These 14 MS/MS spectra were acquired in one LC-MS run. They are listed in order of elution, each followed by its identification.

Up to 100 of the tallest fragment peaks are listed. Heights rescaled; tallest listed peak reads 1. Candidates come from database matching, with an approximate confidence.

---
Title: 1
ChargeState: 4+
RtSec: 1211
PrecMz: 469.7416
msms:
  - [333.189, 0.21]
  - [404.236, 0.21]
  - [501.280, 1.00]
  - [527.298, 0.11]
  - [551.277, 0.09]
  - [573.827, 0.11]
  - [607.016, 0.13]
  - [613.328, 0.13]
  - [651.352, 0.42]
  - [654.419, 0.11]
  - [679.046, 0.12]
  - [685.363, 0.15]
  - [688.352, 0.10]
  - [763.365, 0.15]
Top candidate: ADDKYHGVVKFDPATGR - very likely
Order not shown by the fragments: A1-H6, G7-K10, F11-D12, P13-A14, T15-R17
Interpreted peaks: 501.280 -> y5; 333.189 -> y3; 763.365 -> y7; 573.827 -> y11²⁺

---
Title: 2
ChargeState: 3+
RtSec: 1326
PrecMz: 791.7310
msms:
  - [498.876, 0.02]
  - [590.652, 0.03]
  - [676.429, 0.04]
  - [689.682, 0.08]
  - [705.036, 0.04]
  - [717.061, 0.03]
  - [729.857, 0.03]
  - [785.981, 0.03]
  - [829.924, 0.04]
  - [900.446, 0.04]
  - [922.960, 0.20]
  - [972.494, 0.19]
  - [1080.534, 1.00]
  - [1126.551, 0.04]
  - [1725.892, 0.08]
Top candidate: NVSEVADVTLKQEDEQQERR - very likely
Order not shown by the fragments: N1-V2, S3-E4, A6-D7, V8-T9, L10-R20
Interpreted peaks: 1080.534 -> y18²⁺; 922.960 -> y15²⁺; 972.494 -> y16²⁺; 829.924 -> y13²⁺; 729.857 -> y11²⁺

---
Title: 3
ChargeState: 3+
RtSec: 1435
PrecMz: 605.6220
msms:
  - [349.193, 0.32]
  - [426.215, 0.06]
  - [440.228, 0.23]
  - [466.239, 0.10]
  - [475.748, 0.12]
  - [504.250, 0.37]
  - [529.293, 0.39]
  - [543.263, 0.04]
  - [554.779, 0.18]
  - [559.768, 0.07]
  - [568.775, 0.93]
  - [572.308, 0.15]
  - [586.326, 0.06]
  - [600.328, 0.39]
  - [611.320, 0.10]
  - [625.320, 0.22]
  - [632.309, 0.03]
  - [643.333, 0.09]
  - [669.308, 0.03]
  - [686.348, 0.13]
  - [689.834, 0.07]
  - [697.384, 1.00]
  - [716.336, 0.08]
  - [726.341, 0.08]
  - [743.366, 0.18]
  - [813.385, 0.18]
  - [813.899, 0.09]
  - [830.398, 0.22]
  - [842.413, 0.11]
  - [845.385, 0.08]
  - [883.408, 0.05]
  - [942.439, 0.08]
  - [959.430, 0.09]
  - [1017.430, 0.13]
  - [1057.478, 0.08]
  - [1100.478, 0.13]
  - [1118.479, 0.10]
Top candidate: LTHNSYEDGTPAWAPR - very likely
Order not shown by the fragments: L1-N4, S5-Y6, D8-G9, W13-R16
Interpreted peaks: 697.384 -> y6; 529.293 -> y4; 600.328 -> y5; 349.193 -> y6²⁺; 1100.478 -> b10-H2O; 1017.430 -> b9; 1118.479 -> b10; 466.239 -> b4; 845.385 -> b7; 716.336 -> b6; 426.215 -> internal PAWA

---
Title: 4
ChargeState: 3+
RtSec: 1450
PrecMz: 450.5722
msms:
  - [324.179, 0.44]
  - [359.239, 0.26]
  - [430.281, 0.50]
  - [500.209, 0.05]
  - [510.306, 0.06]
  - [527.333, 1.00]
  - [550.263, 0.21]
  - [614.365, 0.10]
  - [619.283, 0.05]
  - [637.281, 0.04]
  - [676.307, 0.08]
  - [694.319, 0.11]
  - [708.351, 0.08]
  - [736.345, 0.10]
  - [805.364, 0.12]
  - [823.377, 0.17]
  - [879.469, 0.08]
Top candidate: SVHPEWSPAAIR - very likely
Order not shown by the fragments: S1-E5, A10-R12
Interpreted peaks: 527.333 -> y5; 430.281 -> y4; 359.239 -> y3; 550.263 -> b5; 823.377 -> b7; 805.364 -> b7-H2O; 736.345 -> b6; 614.365 -> y6; 708.351 -> a6; 510.306 -> y5-NH3

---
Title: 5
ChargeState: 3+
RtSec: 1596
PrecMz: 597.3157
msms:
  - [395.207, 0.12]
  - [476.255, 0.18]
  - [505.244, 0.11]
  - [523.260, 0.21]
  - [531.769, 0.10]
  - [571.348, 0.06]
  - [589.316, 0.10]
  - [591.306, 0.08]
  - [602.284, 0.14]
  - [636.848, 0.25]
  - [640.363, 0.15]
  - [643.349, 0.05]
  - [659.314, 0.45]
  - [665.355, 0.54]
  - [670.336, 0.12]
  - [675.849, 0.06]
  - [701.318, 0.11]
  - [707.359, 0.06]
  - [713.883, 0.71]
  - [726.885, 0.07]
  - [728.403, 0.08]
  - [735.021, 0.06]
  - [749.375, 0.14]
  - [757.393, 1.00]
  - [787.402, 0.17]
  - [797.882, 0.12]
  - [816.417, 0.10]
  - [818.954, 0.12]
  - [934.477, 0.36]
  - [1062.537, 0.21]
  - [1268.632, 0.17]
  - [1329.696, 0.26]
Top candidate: YISPGPIQFKGPGSDAR - near certain
Order not shown by the fragments: Y1-I2, P6-I7, G13-R17
Interpreted peaks: 757.393 -> y15²⁺; 713.883 -> y14²⁺; 665.355 -> y13²⁺; 659.314 -> y7; 934.477 -> y9; 1329.696 -> y13; 636.848 -> y12²⁺; 1062.537 -> y10; 523.260 -> y10-NH3²⁺; 476.255 -> y14³⁺; 787.402 -> y8; 602.284 -> y6; 505.244 -> y5; 531.769 -> y10²⁺; 728.403 -> b7; 591.306 -> precursor-H2O³⁺; 643.349 -> b12²⁺

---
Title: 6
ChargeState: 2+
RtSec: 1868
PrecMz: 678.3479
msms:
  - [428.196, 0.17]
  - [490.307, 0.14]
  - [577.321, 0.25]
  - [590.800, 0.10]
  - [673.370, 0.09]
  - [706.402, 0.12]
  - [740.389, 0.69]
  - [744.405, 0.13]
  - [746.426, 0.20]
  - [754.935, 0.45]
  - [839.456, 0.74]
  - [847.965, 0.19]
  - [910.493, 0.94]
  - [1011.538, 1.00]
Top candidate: ASWTAVYSTELK - very likely
Order not shown by the fragments: A1-W3, S8-K12
Interpreted peaks: 1011.538 -> y9; 910.493 -> y8; 839.456 -> y7; 740.389 -> y6; 577.321 -> y5; 428.196 -> b4-H2O; 590.800 -> y10-NH3²⁺

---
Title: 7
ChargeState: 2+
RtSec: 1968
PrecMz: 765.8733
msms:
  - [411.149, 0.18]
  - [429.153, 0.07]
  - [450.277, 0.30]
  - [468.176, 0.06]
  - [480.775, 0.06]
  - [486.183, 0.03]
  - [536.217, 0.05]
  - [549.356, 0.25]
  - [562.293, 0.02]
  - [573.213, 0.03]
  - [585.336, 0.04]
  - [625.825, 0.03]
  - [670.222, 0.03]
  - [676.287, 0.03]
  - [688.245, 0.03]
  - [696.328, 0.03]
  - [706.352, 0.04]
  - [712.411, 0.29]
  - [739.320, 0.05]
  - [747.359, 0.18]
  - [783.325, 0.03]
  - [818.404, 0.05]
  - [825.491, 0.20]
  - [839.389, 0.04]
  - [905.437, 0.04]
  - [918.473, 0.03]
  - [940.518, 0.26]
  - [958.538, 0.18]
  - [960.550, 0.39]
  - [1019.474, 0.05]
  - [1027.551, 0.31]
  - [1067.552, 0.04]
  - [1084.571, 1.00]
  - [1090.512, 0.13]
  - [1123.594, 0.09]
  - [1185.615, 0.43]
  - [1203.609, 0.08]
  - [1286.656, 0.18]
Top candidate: EDTTGSDLYVGFVK - near certain
Order not shown by the fragments: E1-D2, Y9-V10, G11-K14
Interpreted peaks: 1084.571 -> y10; 1185.615 -> y11; 1027.551 -> y9; 450.277 -> y4; 712.411 -> y6; 940.518 -> y8; 825.491 -> y7; 1286.656 -> y12; 429.153 -> b4-H2O; 1067.552 -> y10-NH3; 688.245 -> b7-H2O; 486.183 -> b5-H2O; 573.213 -> b6-H2O

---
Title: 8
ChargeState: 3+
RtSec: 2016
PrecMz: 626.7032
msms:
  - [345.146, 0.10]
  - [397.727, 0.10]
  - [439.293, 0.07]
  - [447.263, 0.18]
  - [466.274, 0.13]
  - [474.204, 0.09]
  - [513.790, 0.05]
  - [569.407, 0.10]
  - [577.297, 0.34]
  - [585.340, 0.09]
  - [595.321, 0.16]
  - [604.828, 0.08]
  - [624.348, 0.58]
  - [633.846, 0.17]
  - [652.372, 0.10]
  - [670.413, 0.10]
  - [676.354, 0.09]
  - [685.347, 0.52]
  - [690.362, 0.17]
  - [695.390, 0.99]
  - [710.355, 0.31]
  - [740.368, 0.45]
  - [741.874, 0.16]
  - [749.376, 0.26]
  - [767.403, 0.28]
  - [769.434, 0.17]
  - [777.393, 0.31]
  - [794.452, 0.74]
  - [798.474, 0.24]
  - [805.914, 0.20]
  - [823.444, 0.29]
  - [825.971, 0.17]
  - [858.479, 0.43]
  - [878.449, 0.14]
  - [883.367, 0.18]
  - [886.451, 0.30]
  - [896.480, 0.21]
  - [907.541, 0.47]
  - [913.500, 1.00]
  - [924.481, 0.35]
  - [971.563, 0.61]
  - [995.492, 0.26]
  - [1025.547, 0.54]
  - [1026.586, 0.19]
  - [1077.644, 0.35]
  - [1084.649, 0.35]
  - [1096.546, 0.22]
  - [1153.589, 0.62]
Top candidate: KVITLDMGLLVAGTKYR - near certain
Order not shown by the fragments: K1-V2, T4-D6, G13-T14, K15-R17
Interpreted peaks: 695.390 -> y6; 794.452 -> y7; 971.563 -> b9; 624.348 -> y5; 907.541 -> y8; 858.479 -> b8; 1084.649 -> b10; 1077.644 -> y10; 769.434 -> y14²⁺; 825.971 -> y15²⁺; 466.274 -> y3; 670.413 -> b6; 397.727 -> y7²⁺

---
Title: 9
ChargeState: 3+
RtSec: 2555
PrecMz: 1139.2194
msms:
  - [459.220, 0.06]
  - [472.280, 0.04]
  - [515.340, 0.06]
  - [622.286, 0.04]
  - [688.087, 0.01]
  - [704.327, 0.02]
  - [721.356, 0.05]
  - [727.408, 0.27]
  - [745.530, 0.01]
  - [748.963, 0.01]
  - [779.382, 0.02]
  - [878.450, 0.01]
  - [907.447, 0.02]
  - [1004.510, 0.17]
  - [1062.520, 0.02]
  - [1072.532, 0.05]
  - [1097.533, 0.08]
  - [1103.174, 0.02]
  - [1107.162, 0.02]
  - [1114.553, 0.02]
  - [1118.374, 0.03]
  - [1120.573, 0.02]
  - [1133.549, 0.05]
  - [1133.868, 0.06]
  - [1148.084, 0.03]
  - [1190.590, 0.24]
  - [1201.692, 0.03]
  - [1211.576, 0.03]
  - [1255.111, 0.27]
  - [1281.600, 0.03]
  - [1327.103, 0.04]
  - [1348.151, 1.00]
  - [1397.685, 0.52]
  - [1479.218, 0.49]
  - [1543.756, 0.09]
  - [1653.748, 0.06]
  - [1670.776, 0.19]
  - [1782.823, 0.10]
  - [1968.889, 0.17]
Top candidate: SDKQYVWESVADSSSYLIREETDPDNILR - very likely
Order not shown by the fragments: S1-Q4, S9-V10, A11-D12, S13-E20, E21-D23, P24-R29
Interpreted peaks: 1348.151 -> y23²⁺; 1397.685 -> y24²⁺; 1479.218 -> y25²⁺; 1255.111 -> y22²⁺; 727.408 -> y6; 1190.590 -> y21²⁺; 1004.510 -> y17²⁺; 1097.533 -> y19²⁺; 459.220 -> b4; 1133.549 -> precursor-NH3³⁺; 721.356 -> b6; 1072.532 -> y9; 622.286 -> b5; 704.327 -> b6-NH3

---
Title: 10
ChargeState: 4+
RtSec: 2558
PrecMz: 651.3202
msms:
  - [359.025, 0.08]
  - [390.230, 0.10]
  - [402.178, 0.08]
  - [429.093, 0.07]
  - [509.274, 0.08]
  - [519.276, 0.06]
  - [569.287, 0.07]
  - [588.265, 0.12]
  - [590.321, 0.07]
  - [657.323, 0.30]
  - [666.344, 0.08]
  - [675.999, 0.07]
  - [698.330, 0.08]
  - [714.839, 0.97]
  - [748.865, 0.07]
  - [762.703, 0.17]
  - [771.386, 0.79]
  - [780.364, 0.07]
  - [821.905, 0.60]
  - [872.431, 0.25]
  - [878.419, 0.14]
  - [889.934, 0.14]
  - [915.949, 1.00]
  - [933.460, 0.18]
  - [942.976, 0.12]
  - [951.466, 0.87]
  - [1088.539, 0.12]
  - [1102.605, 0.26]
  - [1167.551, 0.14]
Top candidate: GELQC(cam)IASTTLDEFRSQFEKDK - very likely
Order not shown by the fragments: G1-I6, E13-Q17, K20-K22
Interpreted peaks: 915.949 -> y15²⁺; 714.839 -> y11²⁺; 951.466 -> y16²⁺; 771.386 -> y12²⁺; 821.905 -> y13²⁺; 657.323 -> y10²⁺; 872.431 -> y14²⁺; 390.230 -> y3; 666.344 -> y5; 402.178 -> internal LQC(cam); 519.276 -> y4

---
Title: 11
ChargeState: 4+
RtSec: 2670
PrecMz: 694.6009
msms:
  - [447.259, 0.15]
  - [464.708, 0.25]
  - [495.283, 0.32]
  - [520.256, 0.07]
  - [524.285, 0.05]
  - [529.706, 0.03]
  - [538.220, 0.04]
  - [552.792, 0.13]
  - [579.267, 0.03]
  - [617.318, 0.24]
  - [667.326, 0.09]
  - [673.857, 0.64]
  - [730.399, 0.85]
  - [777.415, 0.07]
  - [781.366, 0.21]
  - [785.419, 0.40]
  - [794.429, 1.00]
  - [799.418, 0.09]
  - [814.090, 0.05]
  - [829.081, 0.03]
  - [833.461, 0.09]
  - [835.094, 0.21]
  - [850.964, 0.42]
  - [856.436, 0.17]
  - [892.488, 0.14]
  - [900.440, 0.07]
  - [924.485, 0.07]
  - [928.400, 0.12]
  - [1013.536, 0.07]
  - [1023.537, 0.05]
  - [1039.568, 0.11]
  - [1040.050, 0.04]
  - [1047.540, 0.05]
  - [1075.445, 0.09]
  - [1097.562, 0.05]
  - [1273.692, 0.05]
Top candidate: AHPDVFNM(ox)M(ox)LQILEDGRLTDSKGR - very likely
Order not shown by the fragments: A1-H2, P3-V5, G16-D20, S21-R24
Interpreted peaks: 794.429 -> y14²⁺; 730.399 -> y13²⁺; 673.857 -> y12²⁺; 850.964 -> y15²⁺; 785.419 -> y14-H2O²⁺; 495.283 -> y9²⁺; 464.708 -> b8²⁺; 617.318 -> y11²⁺; 781.366 -> b7; 856.436 -> y22³⁺; 447.259 -> y4; 892.488 -> y16-CH4SO²⁺; 552.792 -> y10²⁺; 928.400 -> b8; 1075.445 -> b9; 667.326 -> b6; 924.485 -> y16²⁺; 520.256 -> b5; 538.220 -> b9²⁺; 529.706 -> b9-NH3²⁺

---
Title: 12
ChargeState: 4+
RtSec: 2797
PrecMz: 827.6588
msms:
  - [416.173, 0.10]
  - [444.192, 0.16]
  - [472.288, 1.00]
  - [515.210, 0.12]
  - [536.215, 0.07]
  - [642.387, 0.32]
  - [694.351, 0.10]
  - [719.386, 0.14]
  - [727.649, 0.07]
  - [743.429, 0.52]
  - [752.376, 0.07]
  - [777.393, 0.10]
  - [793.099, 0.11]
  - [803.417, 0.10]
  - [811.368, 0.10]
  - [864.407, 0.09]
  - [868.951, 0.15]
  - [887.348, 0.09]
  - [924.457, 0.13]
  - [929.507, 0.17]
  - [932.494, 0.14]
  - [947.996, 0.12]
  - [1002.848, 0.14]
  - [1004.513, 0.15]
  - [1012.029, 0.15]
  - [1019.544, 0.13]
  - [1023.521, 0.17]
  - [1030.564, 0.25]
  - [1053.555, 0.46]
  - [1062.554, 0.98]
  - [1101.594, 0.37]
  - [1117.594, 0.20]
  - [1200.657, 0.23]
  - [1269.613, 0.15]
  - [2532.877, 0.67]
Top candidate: AENEAEEGGPTVTESDIQHIVATWTGIPVEK - very likely
Order not shown by the fragments: A1-A5, E6-G9, P10-V12, E14-I20, G26-K31
Interpreted peaks: 1062.554 -> y19²⁺; 743.429 -> y7; 1053.555 -> y19-H2O²⁺; 1101.594 -> y10; 642.387 -> y6; 1030.564 -> y9; 1200.657 -> y11; 929.507 -> y8; 1012.029 -> y18²⁺; 515.210 -> b5; 887.348 -> b9

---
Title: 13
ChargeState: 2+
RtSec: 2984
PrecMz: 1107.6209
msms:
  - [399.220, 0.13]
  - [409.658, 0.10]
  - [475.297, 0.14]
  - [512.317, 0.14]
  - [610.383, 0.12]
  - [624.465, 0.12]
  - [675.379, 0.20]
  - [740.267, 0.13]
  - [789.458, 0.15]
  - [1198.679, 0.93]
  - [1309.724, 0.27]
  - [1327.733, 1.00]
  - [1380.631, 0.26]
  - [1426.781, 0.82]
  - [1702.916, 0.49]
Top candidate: GLEVLYLVEPIDEVAVQSLK - very likely
Order not shown by the fragments: G1-V4, P10-V16, Q17-K20
Interpreted peaks: 1327.733 -> y12; 1198.679 -> y11; 1426.781 -> y13; 1702.916 -> y15; 1309.724 -> y12-H2O; 675.379 -> b6; 475.297 -> y4; 512.317 -> b5; 399.220 -> b4

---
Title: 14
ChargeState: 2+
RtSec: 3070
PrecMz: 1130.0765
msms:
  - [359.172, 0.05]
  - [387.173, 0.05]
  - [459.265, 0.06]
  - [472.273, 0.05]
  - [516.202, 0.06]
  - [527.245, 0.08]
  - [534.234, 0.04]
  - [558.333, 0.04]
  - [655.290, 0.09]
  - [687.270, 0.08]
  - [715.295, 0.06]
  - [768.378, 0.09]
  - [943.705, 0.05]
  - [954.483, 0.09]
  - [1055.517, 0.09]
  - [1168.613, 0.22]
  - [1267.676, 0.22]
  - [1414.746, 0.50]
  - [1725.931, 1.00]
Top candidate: EAGFEPTLFVLTSVIQC(cam)YGK - very likely
Order not shown by the fragments: E1-E5, P6-L8, S13-V14, Q16-K20
Interpreted peaks: 1725.931 -> y15; 1414.746 -> y12; 1267.676 -> y11; 1168.613 -> y10; 954.483 -> y8; 1055.517 -> y9; 768.378 -> y6; 655.290 -> y5; 459.265 -> internal PTLF; 387.173 -> b4-H2O; 558.333 -> internal PTLFV

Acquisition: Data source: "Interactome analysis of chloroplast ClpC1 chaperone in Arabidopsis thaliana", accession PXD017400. Sample: Arabidopsis thaliana. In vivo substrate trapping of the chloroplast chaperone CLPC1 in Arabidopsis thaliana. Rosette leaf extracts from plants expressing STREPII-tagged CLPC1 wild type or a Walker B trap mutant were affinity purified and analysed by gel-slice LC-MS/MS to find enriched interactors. Protein cleavage by trypsin. Instrument used: Q Exactive.